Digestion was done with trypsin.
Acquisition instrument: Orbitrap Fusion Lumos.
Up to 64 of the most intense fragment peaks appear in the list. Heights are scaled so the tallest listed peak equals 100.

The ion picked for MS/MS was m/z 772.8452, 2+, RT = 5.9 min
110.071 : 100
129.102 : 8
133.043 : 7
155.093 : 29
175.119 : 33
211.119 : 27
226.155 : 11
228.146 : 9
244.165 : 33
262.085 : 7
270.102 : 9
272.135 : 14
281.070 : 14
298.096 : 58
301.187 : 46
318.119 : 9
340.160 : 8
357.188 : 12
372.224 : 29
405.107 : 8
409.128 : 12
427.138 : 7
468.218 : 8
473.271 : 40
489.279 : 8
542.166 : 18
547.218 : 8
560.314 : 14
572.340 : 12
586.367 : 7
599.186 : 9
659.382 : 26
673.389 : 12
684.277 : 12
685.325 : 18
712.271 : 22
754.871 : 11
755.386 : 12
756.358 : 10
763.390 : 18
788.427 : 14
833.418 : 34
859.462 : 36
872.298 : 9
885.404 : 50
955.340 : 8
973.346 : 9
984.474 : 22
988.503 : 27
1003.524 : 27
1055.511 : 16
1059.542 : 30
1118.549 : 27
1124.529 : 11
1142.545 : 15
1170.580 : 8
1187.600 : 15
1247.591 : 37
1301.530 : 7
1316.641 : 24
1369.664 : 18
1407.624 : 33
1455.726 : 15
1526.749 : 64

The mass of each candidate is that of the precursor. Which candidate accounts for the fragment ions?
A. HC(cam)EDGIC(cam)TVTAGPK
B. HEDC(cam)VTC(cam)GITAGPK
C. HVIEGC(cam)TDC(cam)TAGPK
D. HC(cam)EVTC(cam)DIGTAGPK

Result: A, HC(cam)EDGIC(cam)TVTAGPK.

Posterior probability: 99%
Ion assignments:
ion	m/z
y2 +PK	244.165
y3 +G	301.187
y4 +A	372.224
y5 +T	473.271
y6 +V	572.340
y7 +T	673.389
y8 +C(cam)	833.418
y10 +GI	1003.524
y11 +D	1118.549
y12 +E	1247.591
y13 +C(cam)	1407.624
b2 +HC(cam)	298.096
b3 +E	427.138
b4 +D	542.166
b5 +G	599.186
b6 +I	712.271
b7 +C(cam)	872.298
b8 +T	973.346
b12	1301.530
y1-H2O	129.102
y2-H2O	226.155
b3-H2O	409.128
b8-H2O	955.340
a2	270.102
a6	684.277
internal-C(cam)T	262.085
internal-C(cam)ED	405.107
immonium H	110.071
immonium C(cam)	133.043